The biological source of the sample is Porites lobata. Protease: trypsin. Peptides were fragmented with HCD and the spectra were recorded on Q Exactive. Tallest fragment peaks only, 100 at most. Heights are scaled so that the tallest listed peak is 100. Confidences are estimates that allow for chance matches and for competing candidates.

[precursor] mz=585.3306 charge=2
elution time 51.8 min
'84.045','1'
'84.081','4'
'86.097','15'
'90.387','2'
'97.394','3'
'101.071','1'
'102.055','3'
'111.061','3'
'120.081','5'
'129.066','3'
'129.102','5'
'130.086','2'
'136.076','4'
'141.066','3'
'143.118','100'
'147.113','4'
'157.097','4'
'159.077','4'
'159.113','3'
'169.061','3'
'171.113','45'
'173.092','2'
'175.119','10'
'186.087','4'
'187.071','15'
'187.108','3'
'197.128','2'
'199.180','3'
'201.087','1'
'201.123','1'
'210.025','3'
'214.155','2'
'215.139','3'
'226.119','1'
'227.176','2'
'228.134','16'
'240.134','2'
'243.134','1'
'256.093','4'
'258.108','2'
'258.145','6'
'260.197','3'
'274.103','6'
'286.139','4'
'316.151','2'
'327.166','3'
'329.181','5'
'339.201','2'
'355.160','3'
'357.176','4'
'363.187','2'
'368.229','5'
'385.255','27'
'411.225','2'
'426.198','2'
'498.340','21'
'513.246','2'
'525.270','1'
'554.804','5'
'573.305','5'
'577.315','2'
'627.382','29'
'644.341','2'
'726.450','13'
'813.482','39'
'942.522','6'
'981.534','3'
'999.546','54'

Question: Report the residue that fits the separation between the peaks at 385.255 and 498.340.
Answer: The residue matching the gap of 113.085 is leucine or isoleucine (L/I), residue mass 113.084.

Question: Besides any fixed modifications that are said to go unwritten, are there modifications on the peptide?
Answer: No modification to report.

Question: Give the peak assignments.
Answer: 175.119 is y1 +R | 385.255 is y3 +PL | 498.340 is y4 +I | 627.382 is y5 +E | 726.450 is y6 +V | 813.482 is y7 +S | 942.522 is y8 +E | 999.546 is y9 +G | 171.113 is b2 +AV | 228.134 is b3 +G | 357.176 is b4 +E | 368.229 is y3-NH3 | 981.534 is y9-H2O | 426.198 is b5-H2O | 525.270 is b6-H2O | 143.118 is a2 | 329.181 is a4 | 129.102 is internal VG-CO | 157.097 is internal VG | 159.077 is internal GE-CO | 159.113 is internal SV-CO | 169.061 is internal GE-H2O | 187.071 is internal GE | 187.108 is internal SV | 215.139 is internal EI-CO | 243.134 is internal EI | 256.093 is internal GES-H2O | 274.103 is internal GES | 286.139 is internal VGE | 316.151 is internal ESV | 84.045 is imm(E-H2O) | 86.097 is imm(L/I) | 102.055 is imm(E)

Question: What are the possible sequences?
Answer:
1) AVGESVEIPLR [very strong]